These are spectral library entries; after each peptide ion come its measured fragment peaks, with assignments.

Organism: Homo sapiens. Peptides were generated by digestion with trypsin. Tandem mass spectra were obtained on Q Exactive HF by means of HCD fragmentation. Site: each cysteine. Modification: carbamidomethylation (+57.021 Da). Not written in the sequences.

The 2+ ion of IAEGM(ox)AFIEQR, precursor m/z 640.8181
120.081	40	imm(F)
129.066	10	?
129.102	63	?
130.086	24	?
136.076	27	?
147.113	47	?
155.081	15	?
157.133	64	a2
169.097	15	?
169.133	12	?
170.118	11	?
171.113	11	?
173.128	17	?
175.119	100	y1
185.092	81	?
185.128	71	b2
197.128	18	?
201.087	16	?
201.123	14	?
213.087	11	?
215.139	34	?
228.134	16	?
243.133	27	?
244.165	28	?
256.129	82	?
258.108	12	int AEG
287.135	10	?
288.203	13	?
303.178	34	y2
316.097	21	int EGM(ox)-H2O
327.166	41	?
334.106	10	int EGM(ox)
357.224	10	?
387.134	11	?
398.203	15	?
432.221	30	y3
514.255	20	?
545.304	43	y4
552.276	10	?
587.786	11	?
590.804	14	?
609.815	30	?
623.311	18	?
692.372	51	y5
733.360	14	?
763.409	58	y6
797.361	11	?
821.431	19	?
846.437	12	?
875.435	24	?
885.420	19	?
892.465	31	?
903.467	42	y8-CH4SO
910.449	12	y7
939.433	14	?
956.457	24	?
963.500	28	?
967.466	30	y8
1027.495	22	?
1032.509	45	y9-CH4SO
1034.528	16	?
1096.508	23	y9
1103.545	24	y10-CH4SO
1167.549	15	y10
Estimated confidence: very high

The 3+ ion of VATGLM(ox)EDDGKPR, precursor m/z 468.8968
120.081	13	?
126.091	13	?
129.102	86	?
130.050	11	?
130.086	32	?
136.062	11	?
136.076	100	?
143.118	69	a2
147.113	53	?
152.057	9	?
157.133	18	?
159.076	11	?
171.113	60	b2
173.092	19	?
173.128	26	?
175.086	18	?
175.119	29	y1
181.098	12	?
185.128	12	?
187.144	17	?
189.123	10	?
201.087	14	?
201.123	10	?
205.097	12	?
209.103	20	?
212.103	9	?
215.139	9	?
216.134	12	?
229.038	9	?
234.145	19	?
235.074	8	?
240.134	8	?
254.149	8	b3-H2O
258.145	15	?
260.197	15	?
272.173	41	y2
276.155	17	?
292.129	15	?
345.176	9	?
360.640	15	?
386.203	12	?
387.184	10	?
450.214	14	y8-CH4SO²⁺
457.287	26	y4
482.213	19	y8²⁺
487.250	8	?
490.254	10	?
525.267	23	?
528.313	8	?
535.267	13	?
538.756	10	y9²⁺
549.266	19	?
567.267	18	?
572.315	17	y5
586.290	10	?
592.314	10	?
617.789	13	y11²⁺
687.341	24	y6
753.414	18	?
798.389	15	?
816.384	35	y7
824.453	12	?
899.422	21	y8-CH4SO
963.419	20	y8
Estimated confidence: very high

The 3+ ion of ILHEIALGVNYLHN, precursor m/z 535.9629
120.081	57	?
129.102	59	?
130.086	30	?
133.061	12	y1
133.086	48	?
136.076	55	imm(Y)
143.082	14	?
143.118	14	?
147.113	47	?
149.045	29	?
156.077	14	?
159.092	9	?
163.112	19	?
166.086	16	?
167.056	17	?
169.134	19	?
173.128	30	?
175.119	37	?
183.149	13	?
187.144	10	?
197.129	17	?
201.123	30	?
211.144	10	?
215.139	14	?
216.098	12	?
217.134	17	?
221.085	11	?
225.124	17	?
227.176	16	b2
239.095	14	?
240.134	9	?
244.092	12	?
251.150	14	?
258.145	10	?
267.090	28	?
270.119	32	y2
281.051	29	?
285.101	10	?
286.104	11	?
288.204	9	?
294.148	9	?
299.061	100	?
308.160	9	?
344.977	11	?
359.029	16	?
364.234	12	b3
383.204	14	y3
407.746	12	?
415.037	37	?
493.277	19	b4
503.106	9	?
503.294	9	?
534.271	9	?
660.312	20	y5
677.400	25	b6
689.376	13	?
734.420	14	?
760.409	26	?
814.487	11	?
817.438	17	?
819.443	11	?
847.503	11	b8
873.493	18	?
892.432	25	?
Estimated confidence: very high

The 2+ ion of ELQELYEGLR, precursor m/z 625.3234
120.081	74	?
129.066	13	?
129.102	68	?
130.086	17	?
136.076	100	imm(Y)
147.113	48	?
156.077	18	?
159.076	8	?
169.098	8	?
169.134	9	?
171.113	8	int GL
173.129	16	?
175.119	73	y1
183.113	13	?
185.092	9	?
185.129	8	?
187.108	11	?
195.112	9	?
197.128	43	?
200.140	11	?
201.123	32	?
211.071	11	?
211.144	10	?
213.088	12	?
213.124	9	?
213.159	9	?
215.139	54	a2
218.150	8	?
221.085	12	?
225.043	9	?
225.123	23	b2-H2O
228.202	8	?
229.118	15	?
235.144	10	?
239.095	13	?
240.134	9	?
241.082	16	?
242.150	12	int LQ
243.135	12	b2
244.166	9	?
253.092	8	?
258.108	21	int QE
269.069	22	?
271.103	9	?
278.113	9	?
287.080	16	?
288.204	9	y2
322.188	18	?
323.191	26	?
326.172	9	?
345.224	23	y3
353.182	34	b3-H2O
363.188	23	?
395.102	9	?
474.267	29	y4
482.225	9	b4-H2O
495.254	21	y8-H2O²⁺
637.329	55	y5
732.429	24	?
750.413	44	y6
861.447	8	y7-H2O
879.458	54	y7
990.497	11	y8-NH3
1007.513	29	y8
Estimated confidence: very high

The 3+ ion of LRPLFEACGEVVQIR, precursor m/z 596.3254
120.081	70	imm(F)
129.102	27	?
130.050	8	?
130.086	16	?
133.043	52	imm(C(cam))
136.076	28	?
141.066	8	?
147.113	26	?
159.076	13	int GE-CO
173.129	7	?
175.119	34	y1
183.113	7	?
183.149	12	int PL-CO
187.071	13	int GE
187.144	9	?
197.129	10	?
201.123	13	int EV-CO
211.144	19	int PL
215.139	13	?
218.060	9	int CG
218.150	8	?
223.108	7	?
225.124	8	?
228.135	10	int VQ
229.119	9	int EV
240.098	8	?
242.150	8	int QI
244.166	8	?
253.166	30	b2-NH3
270.193	16	b2
271.086	8	?
285.010	7	?
286.140	7	int GEV
287.007	7	?
288.203	18	y2
289.097	7	int ACG
299.061	9	?
300.205	10	?
347.102	14	int CGE
355.070	13	?
356.071	19	?
357.067	29	?
378.724	12	b6²⁺
414.243	7	b7²⁺
416.262	26	y3
480.329	17	b4
515.329	72	y4
588.311	7	?
614.398	68	y5
627.398	33	b5
728.446	13	a6
743.441	24	y6
756.440	61	b6
767.363	15	?
799.486	13	a7
800.463	100	y7
827.477	47	b7
952.494	9	?
959.510	7	a8
960.493	40	y8
987.512	9	b8
1031.531	8	y9
1044.532	10	b9
1173.571	19	b10
Estimated confidence: very high